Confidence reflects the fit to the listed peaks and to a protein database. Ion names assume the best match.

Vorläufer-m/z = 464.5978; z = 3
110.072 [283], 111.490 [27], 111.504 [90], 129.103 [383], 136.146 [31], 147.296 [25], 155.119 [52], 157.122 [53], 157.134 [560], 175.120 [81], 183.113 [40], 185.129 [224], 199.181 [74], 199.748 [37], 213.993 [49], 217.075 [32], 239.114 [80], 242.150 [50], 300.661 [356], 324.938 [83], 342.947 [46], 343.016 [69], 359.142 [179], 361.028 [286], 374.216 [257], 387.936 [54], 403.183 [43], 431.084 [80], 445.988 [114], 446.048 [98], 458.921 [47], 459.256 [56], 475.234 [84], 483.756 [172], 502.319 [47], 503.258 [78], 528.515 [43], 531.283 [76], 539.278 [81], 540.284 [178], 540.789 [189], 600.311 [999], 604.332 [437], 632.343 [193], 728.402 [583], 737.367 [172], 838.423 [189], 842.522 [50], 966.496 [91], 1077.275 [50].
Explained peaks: 175.120 [y1 +R], 374.216 [y3 +AQ], 503.258 [y4 +E], 600.311 [y5 +P], 300.661 [y5^2], 737.367 [y6 +H], 838.423 [y7 +T], 540.284 [y9^2 +LQ], 632.343 [y11^2 +AL], 475.234 [y8-17^2], 531.283 [y9-18^2], 183.113 [b2-17], 458.921 [prec-17^3], 110.072 [H immonium], 459.256 [prec-17^3+i], 540.789 [y9^2+i]
Match: KALLQTHPEAQR (very high, 99%)
Mods: none | Monoisotopic mass: 1390.7681 Da | Explained intensity: 43% | Cleavages seen: 8 of 11 | Precursor neutral mass: 1390.772 Da | Order not shown by the fragments: A2-L3, L4-Q5, A10-Q11

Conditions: Species of origin: Homo sapiens. The data were collected using HCD fragmentation.